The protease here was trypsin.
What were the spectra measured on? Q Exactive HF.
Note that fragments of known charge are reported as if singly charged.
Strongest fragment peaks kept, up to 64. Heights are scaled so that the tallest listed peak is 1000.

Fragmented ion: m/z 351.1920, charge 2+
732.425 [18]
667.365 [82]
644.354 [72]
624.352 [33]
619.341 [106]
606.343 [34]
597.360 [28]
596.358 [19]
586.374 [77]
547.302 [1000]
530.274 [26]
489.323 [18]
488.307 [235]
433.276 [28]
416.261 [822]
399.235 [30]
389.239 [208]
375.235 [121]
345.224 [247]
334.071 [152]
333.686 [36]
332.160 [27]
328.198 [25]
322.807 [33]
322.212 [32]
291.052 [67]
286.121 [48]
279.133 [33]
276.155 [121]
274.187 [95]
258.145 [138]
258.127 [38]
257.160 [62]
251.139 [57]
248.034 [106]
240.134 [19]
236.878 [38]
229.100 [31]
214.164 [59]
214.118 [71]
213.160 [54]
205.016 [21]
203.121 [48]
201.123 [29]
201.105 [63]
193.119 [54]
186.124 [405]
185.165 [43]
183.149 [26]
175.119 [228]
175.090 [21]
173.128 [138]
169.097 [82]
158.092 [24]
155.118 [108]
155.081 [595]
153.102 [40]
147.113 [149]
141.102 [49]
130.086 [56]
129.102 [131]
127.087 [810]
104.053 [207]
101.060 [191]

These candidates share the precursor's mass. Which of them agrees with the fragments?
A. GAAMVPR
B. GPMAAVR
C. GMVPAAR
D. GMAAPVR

Choice B (GPMAAVR). The b and y ions that match come to 2 for A, 8 for B, 3 for C and 4 for D.

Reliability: 99%
Ions assigned: y1 at 175.12, y2 at 274.19, y3 at 345.22, y4 at 416.26, y5 at 547.30, y6 at 644.35, b2 at 155.08, b3 at 286.12, y1-17 at 158.09, y2-17 at 257.16, y3-17 at 328.20, y4-17 at 399.24, y5-17 at 530.27, a2 at 127.09, a3 at 258.13, int PM-28 at 201.11, int PM at 229.10, immonium M at 104.05